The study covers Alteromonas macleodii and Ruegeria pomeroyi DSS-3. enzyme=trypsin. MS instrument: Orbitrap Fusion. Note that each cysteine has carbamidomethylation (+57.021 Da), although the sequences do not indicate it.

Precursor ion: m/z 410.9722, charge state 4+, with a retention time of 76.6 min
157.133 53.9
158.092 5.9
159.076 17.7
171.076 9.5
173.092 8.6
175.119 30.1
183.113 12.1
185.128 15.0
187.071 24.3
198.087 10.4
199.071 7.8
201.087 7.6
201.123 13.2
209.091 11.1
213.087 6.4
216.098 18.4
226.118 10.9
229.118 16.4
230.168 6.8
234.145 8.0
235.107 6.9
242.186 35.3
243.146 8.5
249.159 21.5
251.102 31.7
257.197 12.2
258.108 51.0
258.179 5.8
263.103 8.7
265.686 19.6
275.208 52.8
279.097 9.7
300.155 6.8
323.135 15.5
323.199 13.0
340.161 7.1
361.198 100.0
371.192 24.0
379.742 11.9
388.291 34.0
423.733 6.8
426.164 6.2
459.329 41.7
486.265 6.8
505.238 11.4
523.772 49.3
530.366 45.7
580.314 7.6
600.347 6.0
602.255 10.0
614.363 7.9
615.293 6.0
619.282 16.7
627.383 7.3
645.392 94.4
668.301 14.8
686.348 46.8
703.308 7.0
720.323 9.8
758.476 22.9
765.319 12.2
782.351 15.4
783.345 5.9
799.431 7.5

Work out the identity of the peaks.
ion	m/z
y2 +KK	275.21
y3 +L	388.29
y4 +A	459.33
y4²⁺	230.17
y5 +A	530.37
y5²⁺	265.69
y6 +D	645.39
y6²⁺	323.20
y7 +L	758.48
y7²⁺	379.74
b2 +TN	216.10
b6	720.32
y2-H2O	257.20
y2-NH3	258.18
y6-H2O	627.38
b2-H2O	198.09
b2-NH3	199.07
b6-NH3	703.31
DAA internal	258.11
LDA internal	300.16
LDAA internal	371.19
FDY internal	426.16
NKFD internal	505.24

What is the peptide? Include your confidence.
TNNKFDYLDAALKK (99%)

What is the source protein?
Uncharacterized protein (SPO2724, Q5LPX2, Ruegeria pomeroyi), residues 661 to 674.